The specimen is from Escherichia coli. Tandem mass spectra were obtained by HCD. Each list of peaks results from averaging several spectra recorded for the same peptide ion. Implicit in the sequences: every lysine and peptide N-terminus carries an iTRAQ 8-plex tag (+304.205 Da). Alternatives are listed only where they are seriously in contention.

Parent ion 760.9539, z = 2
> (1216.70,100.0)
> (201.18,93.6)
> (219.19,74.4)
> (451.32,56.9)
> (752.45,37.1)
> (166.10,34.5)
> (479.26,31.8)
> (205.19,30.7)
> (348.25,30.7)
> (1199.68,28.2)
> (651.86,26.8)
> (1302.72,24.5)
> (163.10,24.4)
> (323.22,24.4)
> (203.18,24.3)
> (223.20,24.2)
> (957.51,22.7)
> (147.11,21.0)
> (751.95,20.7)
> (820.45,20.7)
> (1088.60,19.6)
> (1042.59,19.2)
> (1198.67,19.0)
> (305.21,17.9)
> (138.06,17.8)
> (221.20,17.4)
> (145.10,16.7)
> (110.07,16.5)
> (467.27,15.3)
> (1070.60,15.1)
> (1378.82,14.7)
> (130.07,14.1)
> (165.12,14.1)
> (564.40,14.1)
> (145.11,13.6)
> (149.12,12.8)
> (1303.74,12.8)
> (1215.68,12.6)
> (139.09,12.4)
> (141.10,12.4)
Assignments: 451.32 y1+ +K, 564.40 y2+ +I, 820.45 b4+, 957.51 b5+ +H, 479.26 b5++, 1070.60 b6+ +I, 1042.59 y6-H2O+, 751.95 precursor-H2O++, 752.45 precursor-NH3++, 110.07 Imm-H, 305.21 whole tag
Candidate sequences:
1) RTEEHIK [98%]
Modified residues: only the fixed ones | Chemical formula: C52[13C]14H113N19[15N]2O19 | From protein: 1-deoxy-D-xylulose-5-phosphate synthase (dxs, P77488)